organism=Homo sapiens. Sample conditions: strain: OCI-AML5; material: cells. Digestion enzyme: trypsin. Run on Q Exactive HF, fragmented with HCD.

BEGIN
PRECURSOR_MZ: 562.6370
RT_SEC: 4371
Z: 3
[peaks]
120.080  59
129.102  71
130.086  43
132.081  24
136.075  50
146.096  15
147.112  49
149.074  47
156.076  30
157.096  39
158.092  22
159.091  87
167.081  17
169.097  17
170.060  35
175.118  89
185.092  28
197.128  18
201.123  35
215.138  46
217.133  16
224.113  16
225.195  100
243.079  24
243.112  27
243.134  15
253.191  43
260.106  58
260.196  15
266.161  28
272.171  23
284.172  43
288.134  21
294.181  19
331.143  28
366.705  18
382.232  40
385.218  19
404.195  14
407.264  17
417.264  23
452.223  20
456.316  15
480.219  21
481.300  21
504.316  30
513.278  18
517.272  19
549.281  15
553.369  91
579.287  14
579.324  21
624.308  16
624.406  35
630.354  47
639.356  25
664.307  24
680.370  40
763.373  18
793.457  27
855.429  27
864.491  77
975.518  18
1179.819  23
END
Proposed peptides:
* (+26)-ILEVNHVNVEGATHK	90%
PTMs: an acetaldehyde adduct on the N-terminus
Calculated monoisotopic mass: 1684.8897 Da
Matched intensity: 27%
Bonds covered: 9 of 14
Observed mass: 1684.889 Da
Identified fragments:
- 147.112: y1
- 284.172: y2
- 385.218: y3
- 513.278: y5
- 855.429: y8
- 253.191: b2
- 382.232: b3
- 481.300: b4
- 366.705: b6^2+
- 129.102: y1-H2O
- 130.086: y1-NH3
- 266.161: y2-H2O
- 624.308: y6-H2O
- 225.195: a2
- 480.219: int EVNH